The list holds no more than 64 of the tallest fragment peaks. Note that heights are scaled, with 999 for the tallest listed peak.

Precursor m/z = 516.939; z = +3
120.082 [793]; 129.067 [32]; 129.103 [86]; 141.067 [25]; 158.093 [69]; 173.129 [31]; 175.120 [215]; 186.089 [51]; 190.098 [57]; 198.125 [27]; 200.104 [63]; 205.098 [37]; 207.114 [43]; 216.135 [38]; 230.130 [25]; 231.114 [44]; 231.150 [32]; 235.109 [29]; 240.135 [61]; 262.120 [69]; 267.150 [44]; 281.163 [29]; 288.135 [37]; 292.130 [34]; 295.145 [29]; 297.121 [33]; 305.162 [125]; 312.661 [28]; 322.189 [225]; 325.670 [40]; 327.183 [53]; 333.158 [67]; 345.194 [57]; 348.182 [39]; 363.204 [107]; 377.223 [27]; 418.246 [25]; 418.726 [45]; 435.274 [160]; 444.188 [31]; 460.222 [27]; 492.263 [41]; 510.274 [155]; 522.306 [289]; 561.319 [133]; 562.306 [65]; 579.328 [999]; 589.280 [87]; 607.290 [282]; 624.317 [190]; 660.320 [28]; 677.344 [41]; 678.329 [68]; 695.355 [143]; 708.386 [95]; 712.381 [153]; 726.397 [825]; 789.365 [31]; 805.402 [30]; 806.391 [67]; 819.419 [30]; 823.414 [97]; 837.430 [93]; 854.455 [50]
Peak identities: immonium F (120.082), y(1)-17 (158.093), y(1) (175.120), int. NA (186.089), b(2)-18 (198.125), int. AQ (200.104), int. FG (205.098), int. SF-28 (207.114), b(2) (216.135), int. SF (235.109), int. FN (262.120), int. FF-28 (267.150), y(5)-18^2 (281.163), int. FGS (292.130), int. FF (295.145), y(2)-17 (305.162), b(5)^2 (312.661), y(2) (322.189), int. FNA (333.158), b(3)-18 (345.194), b(6)^2 (348.182), b(3) (363.204), y(3)-17 (418.246), y(7)-18^2 (418.726), y(3) (435.274), b(4)-18 (492.263), b(4) (510.274), y(4) (522.306), y(5)-18 (561.319), y(5)-17 (562.306), y(5) (579.328), b(5)-17 (607.290), b(5) (624.317), b(6)-18 (677.344), b(6)-17 (678.329), b(6) (695.355), y(6)-18 (708.386), y(6) (726.397), b(7)-18 (805.402), b(7)-17 (806.391), b(7) (823.414), y(7)-17 (837.430), y(7) (854.455)
Putative IDs:
1. KSFFNAQFGSLFR	0.99
Modifications: none
Molecular formula: C74H105N19O18
Bonds covered: 11 of 12

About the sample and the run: The sample material stems from Homo sapiens. How were the ions fragmented? By HCD.